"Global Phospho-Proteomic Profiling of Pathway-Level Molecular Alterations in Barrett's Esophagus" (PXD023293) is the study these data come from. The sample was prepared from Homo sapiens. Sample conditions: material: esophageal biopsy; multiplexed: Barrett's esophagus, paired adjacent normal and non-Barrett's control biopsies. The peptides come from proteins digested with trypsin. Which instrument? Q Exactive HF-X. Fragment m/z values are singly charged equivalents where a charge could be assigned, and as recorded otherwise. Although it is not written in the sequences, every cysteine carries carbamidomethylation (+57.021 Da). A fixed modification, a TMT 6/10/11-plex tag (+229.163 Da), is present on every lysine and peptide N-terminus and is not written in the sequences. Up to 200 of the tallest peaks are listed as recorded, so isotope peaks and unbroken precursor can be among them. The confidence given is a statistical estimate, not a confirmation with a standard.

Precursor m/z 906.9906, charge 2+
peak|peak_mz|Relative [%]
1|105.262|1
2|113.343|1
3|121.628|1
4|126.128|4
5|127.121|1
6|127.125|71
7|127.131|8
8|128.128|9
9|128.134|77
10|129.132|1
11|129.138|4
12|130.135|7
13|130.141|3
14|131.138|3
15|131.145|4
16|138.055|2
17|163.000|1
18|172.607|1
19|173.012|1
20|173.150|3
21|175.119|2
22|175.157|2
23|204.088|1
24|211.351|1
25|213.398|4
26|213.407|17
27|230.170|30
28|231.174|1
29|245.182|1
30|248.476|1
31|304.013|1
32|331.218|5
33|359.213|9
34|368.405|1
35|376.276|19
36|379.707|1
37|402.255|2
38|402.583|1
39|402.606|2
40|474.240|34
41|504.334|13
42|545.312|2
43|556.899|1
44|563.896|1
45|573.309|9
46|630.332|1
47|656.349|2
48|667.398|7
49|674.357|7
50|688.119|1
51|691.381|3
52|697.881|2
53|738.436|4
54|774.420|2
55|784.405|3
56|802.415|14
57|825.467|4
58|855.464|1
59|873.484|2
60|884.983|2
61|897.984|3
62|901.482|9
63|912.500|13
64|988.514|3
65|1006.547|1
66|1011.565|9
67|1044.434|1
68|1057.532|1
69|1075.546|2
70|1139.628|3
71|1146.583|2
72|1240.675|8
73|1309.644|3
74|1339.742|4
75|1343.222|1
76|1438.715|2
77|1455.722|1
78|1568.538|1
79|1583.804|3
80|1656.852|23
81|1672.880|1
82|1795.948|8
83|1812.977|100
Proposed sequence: EDVTQVSSAYQK, 99%
Precursor error: -0.2 ppm
Intensity explained: 84%
Cleavages seen: 11 of 11
Organism: Homo sapiens
Termini: one end was not made by the enzyme
Order not fixed by the main ion series: none
Fragment annotation:
  126.13 reporter ion
  127.12 reporter ion
  127.13 reporter ion
  127.13 reporter ion
  128.13 reporter ion
  128.13 reporter ion
  129.13 reporter ion
  129.14 reporter ion
  130.14 reporter ion
  130.14 reporter ion
  131.14 reporter ion
  131.15 reporter ion
  230.17 cleaved tag
  231.17 cleaved tag+i
  331.22 a1
  359.21 b1
  376.28 y1
  474.24 b2
  504.33 y2
  545.31 a3
  573.31 b3
  656.35 b4-H2O
  667.40 y3
  674.36 b4
  738.44 y4
  774.42 a5
  784.41 b5-H2O
  802.42 b5
  825.47 y5
  873.48 a6
  897.98 p-H2O^2
  901.48 b6
  912.50 y6
  988.51 b7
  1011.57 y7
  1057.53 b8-H2O
  1075.55 b8
  1139.63 y8
  1146.58 b9
  1240.68 y9
  1309.64 b10
  1339.74 y10
  1812.98 p